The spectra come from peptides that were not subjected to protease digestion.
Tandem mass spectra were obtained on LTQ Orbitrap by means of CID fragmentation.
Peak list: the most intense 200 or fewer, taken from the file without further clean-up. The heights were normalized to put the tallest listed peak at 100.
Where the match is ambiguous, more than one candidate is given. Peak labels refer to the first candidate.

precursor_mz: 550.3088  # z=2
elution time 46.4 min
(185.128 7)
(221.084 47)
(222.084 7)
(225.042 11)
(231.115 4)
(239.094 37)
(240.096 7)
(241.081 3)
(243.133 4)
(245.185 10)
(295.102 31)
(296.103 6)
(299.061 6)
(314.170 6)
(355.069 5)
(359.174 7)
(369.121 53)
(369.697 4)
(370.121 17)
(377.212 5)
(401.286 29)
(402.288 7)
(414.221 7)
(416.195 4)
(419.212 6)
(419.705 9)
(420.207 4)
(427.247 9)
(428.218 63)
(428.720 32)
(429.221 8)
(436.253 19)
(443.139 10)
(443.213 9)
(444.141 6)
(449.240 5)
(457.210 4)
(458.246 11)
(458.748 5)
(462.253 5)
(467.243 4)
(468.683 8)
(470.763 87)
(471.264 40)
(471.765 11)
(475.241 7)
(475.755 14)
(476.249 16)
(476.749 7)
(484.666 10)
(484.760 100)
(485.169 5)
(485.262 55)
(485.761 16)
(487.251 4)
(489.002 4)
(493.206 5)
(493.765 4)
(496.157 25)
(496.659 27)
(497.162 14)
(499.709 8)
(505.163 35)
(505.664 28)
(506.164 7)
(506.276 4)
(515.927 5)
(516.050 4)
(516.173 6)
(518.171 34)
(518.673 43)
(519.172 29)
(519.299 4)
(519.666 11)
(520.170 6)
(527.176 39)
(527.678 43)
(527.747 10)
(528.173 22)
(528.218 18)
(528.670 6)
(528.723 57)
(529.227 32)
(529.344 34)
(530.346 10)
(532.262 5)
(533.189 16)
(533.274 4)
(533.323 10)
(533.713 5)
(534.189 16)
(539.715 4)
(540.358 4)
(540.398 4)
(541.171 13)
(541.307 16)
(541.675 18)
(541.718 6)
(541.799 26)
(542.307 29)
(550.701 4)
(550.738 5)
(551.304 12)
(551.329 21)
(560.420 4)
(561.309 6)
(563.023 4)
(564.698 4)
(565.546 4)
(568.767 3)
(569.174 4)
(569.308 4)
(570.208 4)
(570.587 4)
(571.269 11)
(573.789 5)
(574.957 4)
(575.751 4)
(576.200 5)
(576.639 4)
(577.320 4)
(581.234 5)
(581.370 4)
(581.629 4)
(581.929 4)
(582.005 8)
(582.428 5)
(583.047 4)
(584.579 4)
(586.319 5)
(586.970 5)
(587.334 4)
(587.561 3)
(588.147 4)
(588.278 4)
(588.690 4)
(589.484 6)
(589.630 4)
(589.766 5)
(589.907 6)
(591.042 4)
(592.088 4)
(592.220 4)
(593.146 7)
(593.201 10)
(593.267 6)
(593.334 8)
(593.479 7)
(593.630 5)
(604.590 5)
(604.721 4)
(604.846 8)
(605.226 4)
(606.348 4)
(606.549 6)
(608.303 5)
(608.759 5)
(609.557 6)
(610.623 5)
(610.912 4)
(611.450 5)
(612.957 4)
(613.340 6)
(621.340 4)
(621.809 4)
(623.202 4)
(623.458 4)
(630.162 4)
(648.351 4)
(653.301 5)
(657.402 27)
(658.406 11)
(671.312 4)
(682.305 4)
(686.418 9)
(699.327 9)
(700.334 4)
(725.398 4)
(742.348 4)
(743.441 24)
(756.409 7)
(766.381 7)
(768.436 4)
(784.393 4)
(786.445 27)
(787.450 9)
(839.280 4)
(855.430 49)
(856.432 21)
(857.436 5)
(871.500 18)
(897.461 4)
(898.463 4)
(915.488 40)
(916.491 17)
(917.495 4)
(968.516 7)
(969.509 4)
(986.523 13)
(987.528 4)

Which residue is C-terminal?
The residue is leucine or isoleucine (L/I).

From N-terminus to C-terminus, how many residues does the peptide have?
Its length is 9 residues.

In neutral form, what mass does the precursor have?
1098.603 Da; that is (m/z − 1.00728) times 2.

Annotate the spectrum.
245.185	y2
401.286	y3
529.344	y4
657.402	y5
786.445	y6
915.488	y7
458.246	y7^2
986.523	y8
493.765	y8^2
185.128	b2
314.170	b3
443.213	b4
571.269	b5
699.327	b6
855.430	b7
428.218	b7^2
968.516	b8
484.760	b8^2
768.436	y6-H2O
449.240	y7-H2O^2
682.305	b6-NH3
419.212	b7-H2O^2
419.705	b7-NH3^2
475.755	b8-H2O^2
476.249	b8-NH3^2
541.307	parent-H2O^2
541.799	parent-NH3^2
402.288	y3 M+1
420.207	b7-NH3^2 M+1
428.720	b7^2 M+1
429.221	b7^2 M+2
458.748	y7^2 M+1
476.749	b8-NH3^2 M+1
485.262	b8^2 M+1
485.761	b8^2 M+2
530.346	y4 M+1
658.406	y5 M+1
700.334	b6 M+1
787.450	y6 M+1
856.432	b7 M+1
857.436	b7 M+2
916.491	y7 M+1
917.495	y7 M+2
987.528	y8 M+1

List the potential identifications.
IAEEQQRIL
Confidence in the match: high, 99%

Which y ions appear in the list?
y2, y3, y4, y5, y6, y7 and y8.

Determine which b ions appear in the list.
b2, b3, b4, b5, b6, b7 and b8.

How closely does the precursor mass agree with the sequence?
The theoretical value, m/z 550.3089, yields a relative error of -0.3 ppm.